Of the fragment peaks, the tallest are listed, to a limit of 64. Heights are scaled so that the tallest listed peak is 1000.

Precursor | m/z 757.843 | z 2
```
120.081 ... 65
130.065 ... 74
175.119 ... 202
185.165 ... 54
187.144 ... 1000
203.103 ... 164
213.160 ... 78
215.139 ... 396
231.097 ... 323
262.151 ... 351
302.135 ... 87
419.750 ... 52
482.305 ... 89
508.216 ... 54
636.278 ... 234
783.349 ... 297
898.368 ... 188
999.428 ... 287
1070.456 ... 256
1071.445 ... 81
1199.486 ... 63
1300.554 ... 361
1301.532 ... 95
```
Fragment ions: y1 (175.12) | y2 (262.15) | y4 (508.22) | y6 (636.28) | y7 (783.35) | y8 (898.37) | y9 (999.43) | y10 (1070.46) | y11 (1199.49) | y12 (1300.55) | b2 (215.14) | a2 (187.14) | TE-CO internal (203.10) | TE internal (231.10) | TEA internal (302.14) | imm F (120.08)
Best match: TITEATDFGAMDSR - 0.99
Elemental formula: C62H99N17O25S
Intensity explained: 89%
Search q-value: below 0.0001
Source protein: Oxidoreductase domain protein (Pden_0315, A1AYT5)

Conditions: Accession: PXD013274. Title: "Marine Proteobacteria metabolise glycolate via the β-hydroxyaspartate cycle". The sample derives from Paracoccus denitrificans PD1222. Sample details: strain: PD1222; material: cells; time: mid-exponential phase; extract: SDS lysate, tryptic peptides (SP3). Digestion enzyme: trypsin. Instrument used: Q Exactive.